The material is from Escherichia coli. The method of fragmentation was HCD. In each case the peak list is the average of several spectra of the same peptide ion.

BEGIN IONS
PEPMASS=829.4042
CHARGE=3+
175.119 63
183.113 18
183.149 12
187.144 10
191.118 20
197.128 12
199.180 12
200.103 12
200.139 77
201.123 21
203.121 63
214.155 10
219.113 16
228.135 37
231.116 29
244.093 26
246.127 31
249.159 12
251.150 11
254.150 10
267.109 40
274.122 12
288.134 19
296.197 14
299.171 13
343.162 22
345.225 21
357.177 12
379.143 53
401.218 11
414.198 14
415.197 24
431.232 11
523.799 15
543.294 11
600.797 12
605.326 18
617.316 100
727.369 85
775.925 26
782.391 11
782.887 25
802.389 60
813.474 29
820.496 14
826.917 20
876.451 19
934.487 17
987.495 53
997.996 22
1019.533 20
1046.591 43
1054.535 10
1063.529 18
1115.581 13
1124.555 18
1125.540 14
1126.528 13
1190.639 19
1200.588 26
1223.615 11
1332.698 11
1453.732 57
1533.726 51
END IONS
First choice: FAC(cam)LNEVAQPGVHETLDELTSR [secure, 99%]
Elemental formula: C106H168N30O37S; Calculated monoisotopic mass: 2485.1907 Da
Ions assigned: 727.369 y13(2+), 175.119 y1, 1453.732 y13, 379.143 b3, 1200.588 y10, 782.887 y14-NH3(2+), 997.996 y18(2+), 343.162 int(NEV), 191.118 a2, 826.917 y15(2+), 876.451 y16(2+), 605.326 y5, 1063.529 y9, 934.487 y8, 219.113 b2, 414.198 int(NEVA), 1125.540 y20-H2O(2+), 299.171 int(VAQ), 600.797 y10(2+), 357.177 int(LNE), 782.391 y14-H2O(2+), 1054.535 y19(2+), 254.150 int(PGV)